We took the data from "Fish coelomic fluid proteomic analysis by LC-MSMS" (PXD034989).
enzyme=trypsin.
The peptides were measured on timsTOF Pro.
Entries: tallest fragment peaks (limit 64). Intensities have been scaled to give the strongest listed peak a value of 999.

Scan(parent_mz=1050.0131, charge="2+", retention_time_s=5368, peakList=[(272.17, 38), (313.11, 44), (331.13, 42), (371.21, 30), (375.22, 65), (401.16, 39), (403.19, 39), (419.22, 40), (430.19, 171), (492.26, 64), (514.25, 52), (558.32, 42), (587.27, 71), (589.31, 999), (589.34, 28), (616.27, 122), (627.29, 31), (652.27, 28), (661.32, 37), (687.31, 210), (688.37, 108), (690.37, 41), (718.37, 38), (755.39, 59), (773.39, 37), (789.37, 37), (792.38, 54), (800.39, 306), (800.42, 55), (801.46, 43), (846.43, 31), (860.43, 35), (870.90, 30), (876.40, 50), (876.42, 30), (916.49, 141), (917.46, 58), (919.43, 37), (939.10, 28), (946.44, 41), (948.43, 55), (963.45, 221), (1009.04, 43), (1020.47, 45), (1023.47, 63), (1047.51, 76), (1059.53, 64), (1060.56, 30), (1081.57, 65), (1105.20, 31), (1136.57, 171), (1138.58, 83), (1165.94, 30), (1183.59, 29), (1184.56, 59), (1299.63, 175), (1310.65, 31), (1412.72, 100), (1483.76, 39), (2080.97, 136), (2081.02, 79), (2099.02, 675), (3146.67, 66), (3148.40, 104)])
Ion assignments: 272.17 is y2 +PR | 492.26 is y4 +GY | 589.31 is y5 +P | 688.37 is y6 +V | 801.46 is y7 +I | 916.49 is y8 +D | 1136.57 is y10 +GY | 1299.63 is y11 +Y | 1412.72 is y12 +L | 1483.76 is y13 +A | 331.13 is b3 +DSQ | 430.19 is b4 +V | 616.27 is b5 +W | 687.31 is b6 +A | 800.39 is b7 +L | 963.45 is b8 +Y | 1020.47 is b9 +G | 313.11 is b3-H2O | 2099.02 is parent | 371.21 is WAL internal
Call: DSQVWALYGYDIVPGYPR 0.99
Modifications: none
Formula: C99H139N23O28
Intensity explained: 63%
Bonds covered: 13 of 17
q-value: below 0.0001
Order taken from the database: D1-Q3, G15-Y16, P17-R18